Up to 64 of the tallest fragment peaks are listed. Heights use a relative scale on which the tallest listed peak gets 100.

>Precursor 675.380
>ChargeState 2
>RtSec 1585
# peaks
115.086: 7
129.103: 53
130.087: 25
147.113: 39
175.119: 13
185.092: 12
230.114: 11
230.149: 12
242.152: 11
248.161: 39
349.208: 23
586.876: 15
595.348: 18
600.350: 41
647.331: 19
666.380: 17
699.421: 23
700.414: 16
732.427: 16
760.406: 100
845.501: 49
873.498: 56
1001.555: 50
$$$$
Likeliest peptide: NRQTFLLQTTK
Probability correct: 99%
PTMs: none
Theoretical neutral mass: 1348.7463 Da
Intensity explained: 76%
Backbone bonds with an ion: 6 of 10
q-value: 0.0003
Species: Homo sapiens
Fragment matches: 147.113 [y1]; 248.161 [y2]; 349.208 [y3]; 647.331 [b5]; 760.406 [b6]; 873.498 [b7]; 1001.555 [b8]; 129.103 [y1-H2O]; 130.087 [y1-NH3]; 230.149 [y2-H2O]; 845.501 [a7]; 666.380 [precursor-H2O²⁺]; 230.114 [internal QT]; 242.152 [internal LQ]

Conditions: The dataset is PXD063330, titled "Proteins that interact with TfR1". The sample comes from Homo sapiens. Anti-Flag immunoprecipitation from Flag-TfR1 stably transfected cells; proteins separated on silver-stained gel, excised, destained, reduced (DTT), alkylated (iodoacetamide), trypsin digested overnight; nanoLC-MS/MS on Q Exactive. Proteins were digested with trypsin. Fragmentation was carried out by HCD, with Q Exactive as the instrument.